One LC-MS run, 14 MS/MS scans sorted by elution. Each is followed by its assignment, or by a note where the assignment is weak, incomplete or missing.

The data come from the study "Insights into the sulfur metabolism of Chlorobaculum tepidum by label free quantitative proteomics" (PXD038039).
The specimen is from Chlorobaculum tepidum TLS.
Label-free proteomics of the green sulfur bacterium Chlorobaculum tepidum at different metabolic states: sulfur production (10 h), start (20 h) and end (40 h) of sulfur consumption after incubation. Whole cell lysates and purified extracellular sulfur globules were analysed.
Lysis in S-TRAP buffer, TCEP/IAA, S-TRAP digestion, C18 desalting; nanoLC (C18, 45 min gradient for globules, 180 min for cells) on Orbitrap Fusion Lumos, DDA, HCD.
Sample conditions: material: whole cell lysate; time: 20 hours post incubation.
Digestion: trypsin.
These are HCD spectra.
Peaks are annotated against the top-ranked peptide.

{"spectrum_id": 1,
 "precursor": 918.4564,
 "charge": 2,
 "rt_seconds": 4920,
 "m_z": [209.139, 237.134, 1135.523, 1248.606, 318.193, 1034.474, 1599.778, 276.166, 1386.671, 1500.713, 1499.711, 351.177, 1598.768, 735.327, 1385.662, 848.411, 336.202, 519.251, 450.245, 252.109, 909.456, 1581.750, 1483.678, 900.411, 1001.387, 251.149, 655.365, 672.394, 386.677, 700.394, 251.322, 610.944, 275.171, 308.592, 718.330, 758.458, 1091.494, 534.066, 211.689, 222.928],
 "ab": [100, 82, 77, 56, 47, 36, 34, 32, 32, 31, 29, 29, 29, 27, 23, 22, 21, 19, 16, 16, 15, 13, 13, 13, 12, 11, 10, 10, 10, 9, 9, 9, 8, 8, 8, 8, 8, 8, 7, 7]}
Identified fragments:
209.139  a_2
237.134  b_2
1135.523  y_10
1248.606  y_11
318.193  b_3-H2O
1034.474  y_9
1599.778  y_14 iso1
276.166  y_2
1386.671  y_12 iso1
1500.713  y_13 iso1
1499.711  y_13
351.177  VNH internal
1598.768  y_14
735.327  y_6
1385.662  y_12
848.411  y_7
336.202  b_3
519.251  y_4
450.245  b_4
252.109  NH internal
1581.750  y_14-NH3
251.149  HL internal
672.394  a_6
700.394  b_6
Hits:
  HVVNHLTGEISENETR via the M+1 peak (very strong, 99%)
Residues whose order the peaks leave open: H1-V2, G8-E9, S11-E12, N13-E14, T15-R16

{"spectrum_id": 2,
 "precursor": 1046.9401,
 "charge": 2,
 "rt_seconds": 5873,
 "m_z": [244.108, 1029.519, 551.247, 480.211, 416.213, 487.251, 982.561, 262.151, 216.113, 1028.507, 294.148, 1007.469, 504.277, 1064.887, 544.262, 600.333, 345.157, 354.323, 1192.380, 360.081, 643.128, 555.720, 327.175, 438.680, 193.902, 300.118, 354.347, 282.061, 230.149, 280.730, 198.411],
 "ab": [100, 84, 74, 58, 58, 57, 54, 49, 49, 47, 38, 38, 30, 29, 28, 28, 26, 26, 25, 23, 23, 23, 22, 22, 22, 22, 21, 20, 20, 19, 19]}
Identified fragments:
244.108  b_2
551.247  y_5
480.211  y_4
416.213  y_4-CH4SO
487.251  y_5-CH4SO
216.113  a_2
294.148  y_2
1007.469  y_9-CH4SO
600.333  y_6-CH4SO
345.157  b_3
230.149  y_2-CH4SO
Hits:
  GWTESSNMQDYELAGEM(+15.99)K via the M+1 peak (moderate, 75%)
  none of these (very weak, 25%)

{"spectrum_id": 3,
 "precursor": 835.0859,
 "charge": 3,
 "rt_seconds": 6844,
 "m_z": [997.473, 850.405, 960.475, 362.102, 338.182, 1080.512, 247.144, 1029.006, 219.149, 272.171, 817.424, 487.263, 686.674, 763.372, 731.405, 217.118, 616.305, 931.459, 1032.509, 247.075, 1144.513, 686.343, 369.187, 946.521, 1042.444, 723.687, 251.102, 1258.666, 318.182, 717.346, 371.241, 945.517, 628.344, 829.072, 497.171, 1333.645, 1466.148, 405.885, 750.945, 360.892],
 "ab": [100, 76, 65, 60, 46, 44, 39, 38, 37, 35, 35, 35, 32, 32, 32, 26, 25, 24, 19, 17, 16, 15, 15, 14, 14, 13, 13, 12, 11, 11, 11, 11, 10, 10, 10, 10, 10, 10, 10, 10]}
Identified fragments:
960.475  y_17 2+
338.182  y_2
247.144  b_2
1029.006  y_18 2+
219.149  a_2
817.424  y_14 2+
731.405  y_12 2+
931.459  y_7-NH3
1032.509  y_8-NH3
369.187  PDR internal
1258.666  y_10-NH3
318.182  b_3
829.072  parent-NH3 3+
Hits:
  FVAQHGNDGDSVLLTPDRIEYR via the M+1 peak (strong, 90%)
Residues whose order the peaks leave open: F1-V2, G6-D8, G9-D10, S11-E20, Y21-R22

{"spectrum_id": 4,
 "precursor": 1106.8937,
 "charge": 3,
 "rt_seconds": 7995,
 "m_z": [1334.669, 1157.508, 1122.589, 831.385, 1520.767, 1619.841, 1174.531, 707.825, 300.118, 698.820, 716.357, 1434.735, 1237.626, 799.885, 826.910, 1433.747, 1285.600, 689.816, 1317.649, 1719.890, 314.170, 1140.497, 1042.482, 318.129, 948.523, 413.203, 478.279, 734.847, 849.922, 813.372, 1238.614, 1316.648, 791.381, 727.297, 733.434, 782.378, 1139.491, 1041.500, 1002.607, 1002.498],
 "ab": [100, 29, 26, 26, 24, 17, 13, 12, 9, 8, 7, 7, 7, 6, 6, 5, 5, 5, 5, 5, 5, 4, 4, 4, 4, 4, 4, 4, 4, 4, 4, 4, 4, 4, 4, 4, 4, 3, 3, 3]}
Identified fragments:
1334.669  y_13
1157.508  b_10
1122.589  y_11
831.385  b_7
1520.767  y_15
1619.841  y_16
707.825  b_12 2+
300.118  b_3-H2O
698.820  b_12-H2O 2+
716.357  b_6
1434.735  y_27-H2O 2+
1237.626  y_12
799.885  b_14 2+
1433.747  y_14
1285.600  b_11
1317.649  y_13-NH3
314.170  ELA internal
1140.497  b_10-H2O iso1
1042.482  b_9
318.129  b_3
948.523  y_9
413.203  b_4-H2O
478.279  y_4
813.372  b_7-H2O
1316.648  y_13-H2O
791.381  b_14-NH3 2+
733.434  y_7
1139.491  b_10-H2O
Hits:
  ESTIERDPNDKELAVVSVPDSSNTAALGFVR via the M+2 peak (very strong, 99%)
Residues whose order the peaks leave open: E1-T3, I4-R6, P8-N9, L13-A14, N23-T24, A25-L27, G28-R31

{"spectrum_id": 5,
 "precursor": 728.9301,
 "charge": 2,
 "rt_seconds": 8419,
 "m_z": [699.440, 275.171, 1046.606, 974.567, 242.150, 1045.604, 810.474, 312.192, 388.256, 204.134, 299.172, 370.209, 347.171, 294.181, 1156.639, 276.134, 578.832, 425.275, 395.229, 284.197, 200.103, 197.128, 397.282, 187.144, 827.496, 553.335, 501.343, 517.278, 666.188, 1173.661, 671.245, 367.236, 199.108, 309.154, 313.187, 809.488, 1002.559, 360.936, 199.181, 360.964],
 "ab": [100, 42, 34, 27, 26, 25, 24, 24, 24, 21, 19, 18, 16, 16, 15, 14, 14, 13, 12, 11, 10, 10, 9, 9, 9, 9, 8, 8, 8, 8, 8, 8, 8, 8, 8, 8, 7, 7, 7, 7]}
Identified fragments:
699.440  y_7
275.171  y_3
974.567  y_9
242.150  IQ internal
1045.604  y_10
810.474  y_8-NH3
312.192  PTL internal
388.256  y_4
204.134  y_2
299.172  GIQ internal
370.209  GIQA internal
347.171  QAF internal
294.181  PTL-H2O internal
1156.639  y_11-NH3
276.134  FQ internal
425.275  PTLI internal
395.229  b_4-NH3
284.197  b_3
200.103  QA internal
827.496  y_8
553.335  PTLIAG internal
501.343  y_5
1173.661  y_11
199.108  PT internal
313.187  IQA internal
809.488  y_8-H2O
Hits:
  LGIQAFQPTLIAGK (moderate, 75%)
  none of these (very weak, 25%)

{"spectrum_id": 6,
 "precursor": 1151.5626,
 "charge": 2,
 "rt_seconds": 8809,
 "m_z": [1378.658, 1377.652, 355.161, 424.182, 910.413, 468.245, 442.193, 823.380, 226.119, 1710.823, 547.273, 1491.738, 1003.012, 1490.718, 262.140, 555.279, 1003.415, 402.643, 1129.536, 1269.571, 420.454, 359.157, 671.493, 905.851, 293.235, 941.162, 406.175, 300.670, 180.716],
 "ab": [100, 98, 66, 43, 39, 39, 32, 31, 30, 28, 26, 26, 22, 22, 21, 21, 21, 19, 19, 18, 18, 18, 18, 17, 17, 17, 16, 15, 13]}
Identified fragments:
1378.658  y_12 iso1
1377.652  y_12
355.161  PQE internal
910.413  y_8
468.245  LPQE internal
823.380  y_7
1710.823  y_15
547.273  y_5
1490.718  y_13
262.140  y_2
555.279  PQEIS internal
359.157  b_4-H2O
Hits:
  SSTTTIGYLPQEISFEGDLDK via the M+1 peak (strong, 90%)
Residues whose order the peaks leave open: S1-I6, G7-Y8, P10-I13, F15-E16, G17-L19, D20-K21

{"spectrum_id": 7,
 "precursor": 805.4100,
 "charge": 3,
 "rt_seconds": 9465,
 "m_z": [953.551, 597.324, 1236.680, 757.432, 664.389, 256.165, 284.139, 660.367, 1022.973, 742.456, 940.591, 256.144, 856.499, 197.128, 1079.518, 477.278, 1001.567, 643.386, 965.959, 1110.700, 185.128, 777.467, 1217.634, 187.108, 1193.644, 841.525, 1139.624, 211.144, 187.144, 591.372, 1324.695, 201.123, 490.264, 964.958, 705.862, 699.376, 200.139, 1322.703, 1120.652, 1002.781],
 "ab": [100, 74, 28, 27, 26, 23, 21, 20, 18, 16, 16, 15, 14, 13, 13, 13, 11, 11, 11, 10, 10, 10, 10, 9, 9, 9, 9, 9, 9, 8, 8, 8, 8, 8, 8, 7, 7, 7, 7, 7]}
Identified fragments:
953.551  y_9
1236.680  y_11
757.432  y_7
256.165  GVV internal
856.499  y_8
477.278  y_9 2+
643.386  y_6
187.108  b_2
1139.624  y_10
Hits:
  VSVDFDQGESLPWPVNNGVVVR via the M+1 peak (strong, 90%)
Residues whose order the peaks leave open: V1-S2, V3-L11, N17-R22

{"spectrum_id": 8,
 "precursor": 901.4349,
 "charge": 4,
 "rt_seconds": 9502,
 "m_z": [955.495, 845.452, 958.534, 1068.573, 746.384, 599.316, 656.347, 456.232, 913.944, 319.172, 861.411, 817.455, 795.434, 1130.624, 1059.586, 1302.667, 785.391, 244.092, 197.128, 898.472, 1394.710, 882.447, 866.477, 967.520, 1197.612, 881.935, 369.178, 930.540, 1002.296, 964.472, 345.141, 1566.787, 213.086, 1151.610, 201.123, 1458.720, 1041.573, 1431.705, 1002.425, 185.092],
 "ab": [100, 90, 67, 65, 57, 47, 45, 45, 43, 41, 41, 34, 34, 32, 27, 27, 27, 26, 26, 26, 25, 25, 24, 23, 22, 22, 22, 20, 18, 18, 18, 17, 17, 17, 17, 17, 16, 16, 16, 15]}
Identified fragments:
955.495  y_9
845.452  b_7
958.534  b_8
1068.573  y_10
746.384  b_6
599.316  b_5
656.347  y_6
456.232  y_4
913.944  y_17 2+
319.172  y_3
817.455  a_7
1130.624  b_10
1059.586  b_9
1302.667  b_12
785.391  y_7
244.092  EN internal
197.128  PV internal
898.472  y_8
1394.710  y_13-CH4SO
1197.612  y_11-H2O
369.178  PVGD internal
930.540  a_8
964.472  y_18 2+
345.141  NET internal
1151.610  y_11-CH4SO
201.123  TV internal
1458.720  y_13
1041.573  b_9-H2O
1431.705  b_13
Hits:
  VLRDDFVLTAGDENETPVGDGWM(+15.99)IGLETVHGSR via the M+1 peak (moderate, 70%)
  VLRDDFVLTAGDENETPVGDGW(+15.99)MIGLETVHGSR via the M+1 peak (very weak, 20%)
  VLRDDFVLTAGDEN(+0.98)ETPVGDGWM(+15.99)IGLETVHGSR (very weak, 5%)

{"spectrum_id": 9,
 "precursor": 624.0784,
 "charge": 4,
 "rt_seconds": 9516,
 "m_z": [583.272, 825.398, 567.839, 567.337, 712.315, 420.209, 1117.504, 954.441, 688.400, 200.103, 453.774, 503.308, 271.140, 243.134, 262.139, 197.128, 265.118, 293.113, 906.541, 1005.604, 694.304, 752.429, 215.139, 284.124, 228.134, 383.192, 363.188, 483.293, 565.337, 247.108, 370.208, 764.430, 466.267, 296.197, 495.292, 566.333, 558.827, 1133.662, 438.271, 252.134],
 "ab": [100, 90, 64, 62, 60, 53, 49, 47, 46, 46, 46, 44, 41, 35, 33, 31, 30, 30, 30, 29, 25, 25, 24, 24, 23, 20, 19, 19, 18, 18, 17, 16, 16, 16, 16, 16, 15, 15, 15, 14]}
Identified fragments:
583.272  y_5
825.398  y_7
567.839  b_11 2+ iso1
567.337  b_11 2+
712.315  y_6
420.209  y_4
1117.504  y_9
954.441  y_8
688.400  b_13 2+
453.774  b_9 2+
503.308  b_10 2+
243.134  LE internal
262.139  y_2
265.118  EY-CO internal
293.113  EY internal
906.541  b_9
1005.604  b_10
694.304  y_6-H2O
215.139  LE-CO internal
284.124  PAD internal
228.134  VQ internal
383.192  PADV internal
363.188  y_3
558.827  b_11-NH3 2+
1133.662  b_11
Hits:
  KPGKLPADVVQLEYELEYGTDK via the M+1 peak (very strong, 99%)
Residues whose order the peaks leave open: K1-V9, L12-E13, D21-K22

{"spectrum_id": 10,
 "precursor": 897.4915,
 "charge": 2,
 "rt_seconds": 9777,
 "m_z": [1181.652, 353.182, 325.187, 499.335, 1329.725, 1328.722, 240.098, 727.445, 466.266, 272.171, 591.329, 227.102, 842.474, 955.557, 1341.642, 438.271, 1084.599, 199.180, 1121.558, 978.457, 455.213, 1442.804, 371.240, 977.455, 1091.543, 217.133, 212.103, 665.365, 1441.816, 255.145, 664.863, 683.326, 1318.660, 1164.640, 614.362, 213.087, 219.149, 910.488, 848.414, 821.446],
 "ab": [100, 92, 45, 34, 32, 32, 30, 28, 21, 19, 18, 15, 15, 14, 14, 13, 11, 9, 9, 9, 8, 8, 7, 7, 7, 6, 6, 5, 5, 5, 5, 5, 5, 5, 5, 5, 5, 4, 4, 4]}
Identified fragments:
1181.652  y_10
353.182  b_3
325.187  a_3
499.335  y_4
1329.725  y_11 iso1
1328.722  y_11
240.098  b_2
727.445  y_6
466.266  b_4
272.171  y_2
591.329  y_10 2+
227.102  PE internal
842.474  y_7
955.557  y_8
438.271  a_4
1084.599  y_9
455.213  PEID internal
371.240  y_3
212.103  a_2
665.365  y_11 2+ iso1
1441.816  y_12
255.145  y_2-NH3
664.863  y_11 2+
683.326  PEIDID internal
614.362  y_5
Hits:
  (-18.01)-EQIIFPEIDIDKVPR (moderate, 75%)
  none of these (very weak, 25%)

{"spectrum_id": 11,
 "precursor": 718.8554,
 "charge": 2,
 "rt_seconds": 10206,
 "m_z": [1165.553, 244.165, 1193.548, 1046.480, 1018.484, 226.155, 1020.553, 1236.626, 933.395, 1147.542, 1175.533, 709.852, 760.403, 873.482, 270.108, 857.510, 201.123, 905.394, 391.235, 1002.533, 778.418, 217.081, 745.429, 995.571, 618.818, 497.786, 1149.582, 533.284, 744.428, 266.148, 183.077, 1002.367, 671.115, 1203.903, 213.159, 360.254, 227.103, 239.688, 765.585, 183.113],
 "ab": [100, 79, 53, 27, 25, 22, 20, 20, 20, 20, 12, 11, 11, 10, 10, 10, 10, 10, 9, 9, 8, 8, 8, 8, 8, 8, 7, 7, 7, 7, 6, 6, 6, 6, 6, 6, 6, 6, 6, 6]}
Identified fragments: no ion series assigned
Hits: no reliable match

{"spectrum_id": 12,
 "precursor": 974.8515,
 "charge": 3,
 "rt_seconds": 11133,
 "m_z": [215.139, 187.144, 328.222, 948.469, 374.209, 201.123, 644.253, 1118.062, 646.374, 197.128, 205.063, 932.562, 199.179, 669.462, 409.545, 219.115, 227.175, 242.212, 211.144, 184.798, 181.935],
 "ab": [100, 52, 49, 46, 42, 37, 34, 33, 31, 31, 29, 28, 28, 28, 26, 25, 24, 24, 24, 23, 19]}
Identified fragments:
215.139  b_2
187.144  a_2
328.222  b_3
374.209  LIM(+15.99) internal
644.253  PSNTED internal
1118.062  y_20 2+
646.374  y_5
197.128  b_2-H2O
199.179  LL-CO internal
227.175  LL internal
Hits:
  TLLIM(+15.99)VPSNTEDIAAEYATLLKELEK via the M+1 peak (weak, 60%)
  none of these (weak, 40%)

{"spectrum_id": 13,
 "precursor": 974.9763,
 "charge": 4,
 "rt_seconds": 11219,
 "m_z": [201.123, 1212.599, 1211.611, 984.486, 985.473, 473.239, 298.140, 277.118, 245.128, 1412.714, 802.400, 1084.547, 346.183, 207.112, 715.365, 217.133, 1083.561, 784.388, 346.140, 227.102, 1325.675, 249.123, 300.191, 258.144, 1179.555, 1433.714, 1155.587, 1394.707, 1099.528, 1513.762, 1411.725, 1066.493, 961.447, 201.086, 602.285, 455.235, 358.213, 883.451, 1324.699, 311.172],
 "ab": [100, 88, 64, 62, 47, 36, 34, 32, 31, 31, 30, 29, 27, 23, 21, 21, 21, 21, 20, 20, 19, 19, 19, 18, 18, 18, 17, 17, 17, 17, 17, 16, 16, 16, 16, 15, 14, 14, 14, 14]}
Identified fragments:
201.123  b_2
1179.555  y_10
1433.714  b_13
1066.493  y_19 2+
961.447  y_8
455.235  y_4
Hits:
  SLFAGVAHFQLFDLFAPDGQVNENVFAYTNQHNGK via the M+1 peak (weak, 60%)
  none of these (weak, 40%)

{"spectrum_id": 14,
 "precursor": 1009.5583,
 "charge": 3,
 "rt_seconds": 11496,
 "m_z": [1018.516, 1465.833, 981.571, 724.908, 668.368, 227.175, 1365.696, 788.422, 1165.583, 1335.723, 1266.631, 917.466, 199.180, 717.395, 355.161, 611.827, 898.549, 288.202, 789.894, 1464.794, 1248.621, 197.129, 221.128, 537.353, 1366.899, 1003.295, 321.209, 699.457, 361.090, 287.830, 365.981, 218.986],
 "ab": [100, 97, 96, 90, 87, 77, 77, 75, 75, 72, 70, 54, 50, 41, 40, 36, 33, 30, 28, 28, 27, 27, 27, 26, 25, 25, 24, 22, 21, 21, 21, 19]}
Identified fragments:
1018.516  y_9
981.571  b_8
724.908  b_12 2+
668.368  b_11 2+
227.175  b_2
1365.696  y_12
788.422  y_7
1165.583  y_10
1335.723  b_11
1266.631  y_11
917.466  y_8
199.180  a_2
717.395  y_6
355.161  PEQ internal
288.202  y_2
1248.621  y_11-H2O
Hits:
  LLVEQELRPEQILVVTFTEAATQELR via the M+1 peak (very strong, 99%)
Residues whose order the peaks leave open: V3-R8, P9-Q11, L13-V14, A21-E24, L25-R26